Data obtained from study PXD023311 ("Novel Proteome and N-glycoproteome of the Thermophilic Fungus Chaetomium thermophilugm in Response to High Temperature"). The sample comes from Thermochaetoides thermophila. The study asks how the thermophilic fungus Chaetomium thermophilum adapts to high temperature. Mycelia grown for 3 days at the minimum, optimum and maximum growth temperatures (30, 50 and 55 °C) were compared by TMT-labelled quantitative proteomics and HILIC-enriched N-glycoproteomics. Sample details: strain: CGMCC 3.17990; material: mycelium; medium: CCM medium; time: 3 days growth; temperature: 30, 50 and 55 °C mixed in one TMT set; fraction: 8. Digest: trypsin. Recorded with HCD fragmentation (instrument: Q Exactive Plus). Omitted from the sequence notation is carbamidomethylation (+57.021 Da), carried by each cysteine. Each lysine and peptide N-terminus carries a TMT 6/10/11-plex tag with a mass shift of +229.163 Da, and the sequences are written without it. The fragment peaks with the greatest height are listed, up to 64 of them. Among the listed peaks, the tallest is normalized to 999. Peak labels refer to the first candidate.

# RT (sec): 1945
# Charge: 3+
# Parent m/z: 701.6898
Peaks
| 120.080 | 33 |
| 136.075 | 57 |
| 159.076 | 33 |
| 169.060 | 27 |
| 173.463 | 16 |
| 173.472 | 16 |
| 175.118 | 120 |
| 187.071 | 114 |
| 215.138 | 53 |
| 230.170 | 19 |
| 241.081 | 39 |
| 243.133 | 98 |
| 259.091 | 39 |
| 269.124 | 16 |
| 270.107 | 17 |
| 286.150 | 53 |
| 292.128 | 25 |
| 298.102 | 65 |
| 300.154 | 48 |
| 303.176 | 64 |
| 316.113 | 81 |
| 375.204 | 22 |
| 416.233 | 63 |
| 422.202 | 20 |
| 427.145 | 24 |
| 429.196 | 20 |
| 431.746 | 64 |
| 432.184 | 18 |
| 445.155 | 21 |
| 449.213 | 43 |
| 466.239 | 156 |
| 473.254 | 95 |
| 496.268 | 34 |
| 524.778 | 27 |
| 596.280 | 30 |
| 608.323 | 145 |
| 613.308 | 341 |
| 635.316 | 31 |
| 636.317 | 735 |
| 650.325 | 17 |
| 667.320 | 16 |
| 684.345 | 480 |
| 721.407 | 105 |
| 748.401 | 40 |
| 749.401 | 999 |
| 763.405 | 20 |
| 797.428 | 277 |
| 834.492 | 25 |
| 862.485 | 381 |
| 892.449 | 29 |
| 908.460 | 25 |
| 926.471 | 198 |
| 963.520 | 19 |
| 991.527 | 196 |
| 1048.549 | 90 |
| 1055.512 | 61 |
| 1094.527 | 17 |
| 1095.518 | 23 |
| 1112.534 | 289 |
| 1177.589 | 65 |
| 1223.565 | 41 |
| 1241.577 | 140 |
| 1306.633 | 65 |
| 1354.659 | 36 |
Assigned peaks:
  175.118 y1+ +R
  303.176 y2+ +Q
  466.239 y3+ +Y
  613.308 y4+ +F
  684.345 y5+ +A
  797.428 y6+ +L
  926.471 y7+ +E
  1055.512 y8+ +E
  1112.534 y9+ +G
  1241.577 y10+ +E
  1354.659 y11+ +L
  416.233 b2+ +AD
  473.254 b3+ +G
  636.317 b4+ +Y
  749.401 b5+ +I
  862.485 b6+ +L
  991.527 b7+ +E
  1048.549 b8+ +G
  1177.589 b9+ +E
  1306.633 b10+ +E
  286.150 y2-NH3+
  449.213 y3-NH3+
  596.280 y4-NH3+
  667.320 y5-NH3+
  908.460 y7-H2O+
  1094.527 y9-H2O+
  1223.565 y10-H2O+
  608.323 a4+
  721.407 a5+
  834.492 a6+
  159.076 int(EG-CO)
  169.060 int(EG-H2O)
  187.071 int(EG)
  215.138 int(LE-CO)
  241.081 int(EE-H2O)
  243.133 int(LE)
  259.091 int(EE)
  292.128 int(YQ)
  298.102 int(EGE-H2O)
  300.154 int(LEG)
  316.113 int(EGE)
  429.196 int(LEGE)
  445.155 int(EGEE)
  120.080 F immonium
  136.075 Y immonium
  230.170 cleaved tag
Interpretation: ADGYILEGEELAFYQR
Chance of being right: 99%
Intensity explained: 93%
Cleavages seen: 14 of 15
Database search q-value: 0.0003
Taxon: Chaetomium thermophilum
Stretches of unproven order: A1-D2